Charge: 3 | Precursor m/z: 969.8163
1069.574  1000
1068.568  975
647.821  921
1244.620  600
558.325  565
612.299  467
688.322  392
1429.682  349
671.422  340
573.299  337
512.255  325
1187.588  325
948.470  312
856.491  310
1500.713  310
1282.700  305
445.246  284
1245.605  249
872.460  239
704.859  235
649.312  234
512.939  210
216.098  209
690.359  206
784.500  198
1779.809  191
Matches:
- AEHHGLAGHLAEALAGQGPAAGLEMLEEK [90%]
Mods: none | Molecular formula: C125H199N37O41S | Theoretical neutral mass: 2906.4345 Da | Explained intensity: 38% | Cleavages seen: 9 of 28 | Source protein: Kinesin light chain 3 (KLC3, Q6P597) | Protein positions: 39-67 | Organism: Homo sapiens
Peaks accounted for: b_10++ at 512.255; b_12++ at 612.299; b_13++ at 647.821; y_5+ at 649.312; y_8+ at 948.470; y_11+ at 1187.588; y_12+ at 1244.620; y_14+ at 1429.682; y_15+ at 1500.713

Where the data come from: The specimen is from Homo sapiens. Proteins were subjected to digestion with trypsin. Which instrument? Orbitrap Fusion Lumos.